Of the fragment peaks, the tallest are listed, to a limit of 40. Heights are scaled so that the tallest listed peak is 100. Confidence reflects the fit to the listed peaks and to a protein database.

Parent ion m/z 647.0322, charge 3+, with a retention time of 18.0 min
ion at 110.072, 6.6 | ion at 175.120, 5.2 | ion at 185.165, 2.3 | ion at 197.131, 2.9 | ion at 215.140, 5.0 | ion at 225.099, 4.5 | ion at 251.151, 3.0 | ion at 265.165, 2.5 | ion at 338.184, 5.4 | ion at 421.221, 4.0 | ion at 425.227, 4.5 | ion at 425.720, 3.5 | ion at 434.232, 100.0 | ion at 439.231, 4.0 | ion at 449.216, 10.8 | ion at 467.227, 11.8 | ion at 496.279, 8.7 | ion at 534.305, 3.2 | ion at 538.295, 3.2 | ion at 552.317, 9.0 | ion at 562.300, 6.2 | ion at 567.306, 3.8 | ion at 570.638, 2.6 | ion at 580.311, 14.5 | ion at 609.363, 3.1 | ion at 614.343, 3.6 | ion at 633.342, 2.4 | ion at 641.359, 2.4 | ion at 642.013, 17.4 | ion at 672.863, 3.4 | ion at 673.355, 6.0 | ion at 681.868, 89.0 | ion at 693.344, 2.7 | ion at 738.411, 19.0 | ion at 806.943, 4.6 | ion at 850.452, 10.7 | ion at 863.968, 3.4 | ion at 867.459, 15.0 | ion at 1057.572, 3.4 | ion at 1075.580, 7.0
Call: VLQEKEIERLGDTRPR
Posterior probability: 60%
Measured neutral mass: 1938.075 Da
Peak labels: 175.120: y1, 185.165: a2, 265.165: y4 2+, 641.359: precursor-NH3 3+, 863.968: y14 2+
Further peaks fit a co-eluting peptide: ELSHLPVIADPSHGTGRR [z=3] - 467.227: b4, 580.311: b5, 867.459: y8, 1075.580: b10

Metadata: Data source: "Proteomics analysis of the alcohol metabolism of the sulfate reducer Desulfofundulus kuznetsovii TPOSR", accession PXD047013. The sample was obtained from Desulfofundulus sp. TPOSR. Recorded for this sample: strain: TPOSR (DSM 110707); genome: GCF_011393055.1; material: cells; treatment: lactate (20 mM) as electron donor; time: mid-exponential phase. Proteins were proteolysed with trypsin. The measurements used Orbitrap Exploris 480 as the mass spectrometer and HCD for fragmentation.